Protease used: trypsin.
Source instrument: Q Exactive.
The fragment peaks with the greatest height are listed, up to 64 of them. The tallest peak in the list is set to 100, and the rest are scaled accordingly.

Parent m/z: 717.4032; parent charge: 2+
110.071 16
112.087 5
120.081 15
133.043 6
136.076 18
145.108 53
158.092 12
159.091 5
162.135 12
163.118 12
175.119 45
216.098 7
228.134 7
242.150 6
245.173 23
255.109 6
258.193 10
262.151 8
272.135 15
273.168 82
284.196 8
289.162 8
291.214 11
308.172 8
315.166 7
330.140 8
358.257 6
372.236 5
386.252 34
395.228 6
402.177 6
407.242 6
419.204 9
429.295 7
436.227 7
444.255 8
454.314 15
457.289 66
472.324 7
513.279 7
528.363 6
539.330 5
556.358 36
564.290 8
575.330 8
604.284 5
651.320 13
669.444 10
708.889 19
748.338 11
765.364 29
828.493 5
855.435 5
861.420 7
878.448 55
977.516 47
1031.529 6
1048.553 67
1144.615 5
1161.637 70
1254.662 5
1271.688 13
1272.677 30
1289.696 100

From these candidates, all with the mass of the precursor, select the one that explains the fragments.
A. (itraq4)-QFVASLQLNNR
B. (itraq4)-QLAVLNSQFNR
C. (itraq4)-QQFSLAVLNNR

Answer: B

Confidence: confident, 99%
Annotation: 112.087 (immonium R-17); 120.081 (immonium F); 145.108 (intact tag); 158.092 (y1-17); 175.119 (y1); 216.098 (internal SQ); 228.134 (internal LN); 245.173 (a1); 272.135 (y2-17); 273.168 (b1); 284.196 (internal LAV); 289.162 (y2); 315.166 (internal LNS); 330.140 (internal NSQ); 358.257 (a2); 386.252 (b2); 419.204 (y3-17); 429.295 (a3); 436.227 (y3); 457.289 (b3); 528.363 (a4); 539.330 (b4-17); 556.358 (b4); 564.290 (y4); 651.320 (y5); 669.444 (b5); 708.889 (precursor-17^2); 748.338 (y6-17); 765.364 (y6); 861.420 (y7-17); 878.448 (y7); 977.516 (y8); 1031.529 (y9-17); 1048.553 (y9); 1144.615 (y10-17); 1161.637 (y10)